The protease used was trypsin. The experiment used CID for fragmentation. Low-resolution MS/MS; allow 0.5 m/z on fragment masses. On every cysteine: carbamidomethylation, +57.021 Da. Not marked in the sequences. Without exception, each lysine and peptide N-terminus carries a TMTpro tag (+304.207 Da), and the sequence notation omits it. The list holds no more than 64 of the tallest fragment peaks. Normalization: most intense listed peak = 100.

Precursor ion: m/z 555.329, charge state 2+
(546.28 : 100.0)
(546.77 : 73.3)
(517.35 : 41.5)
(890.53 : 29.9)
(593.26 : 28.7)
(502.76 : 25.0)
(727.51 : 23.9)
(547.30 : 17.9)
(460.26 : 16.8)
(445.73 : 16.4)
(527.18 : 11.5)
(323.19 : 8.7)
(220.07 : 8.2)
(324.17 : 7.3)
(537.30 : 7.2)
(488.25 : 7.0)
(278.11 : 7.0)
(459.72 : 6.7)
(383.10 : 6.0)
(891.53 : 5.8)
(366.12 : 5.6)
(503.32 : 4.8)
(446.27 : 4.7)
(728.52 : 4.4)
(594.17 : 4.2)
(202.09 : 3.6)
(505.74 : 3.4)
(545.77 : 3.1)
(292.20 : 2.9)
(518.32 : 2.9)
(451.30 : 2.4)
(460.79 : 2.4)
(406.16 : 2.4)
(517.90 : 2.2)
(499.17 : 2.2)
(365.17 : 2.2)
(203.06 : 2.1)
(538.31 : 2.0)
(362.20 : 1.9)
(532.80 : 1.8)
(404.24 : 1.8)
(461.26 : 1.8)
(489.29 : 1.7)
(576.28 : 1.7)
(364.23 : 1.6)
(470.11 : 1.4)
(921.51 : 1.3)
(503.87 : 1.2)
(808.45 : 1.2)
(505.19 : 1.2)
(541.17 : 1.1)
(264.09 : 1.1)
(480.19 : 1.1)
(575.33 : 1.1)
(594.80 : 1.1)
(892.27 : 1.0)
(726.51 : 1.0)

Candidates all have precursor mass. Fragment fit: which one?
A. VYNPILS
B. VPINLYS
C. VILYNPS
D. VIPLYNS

Option D.

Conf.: 95%
Peak identities:
202.09: y2-H2O
220.07: y2
365.17: y3-H2O
366.12: y3-NH3
383.10: y3
517.35: b2
546.28: precursor-H2O^2
593.26: y5
594.17: y5+i
727.51: b4
728.52: b4+i
890.53: b5
891.53: b5+i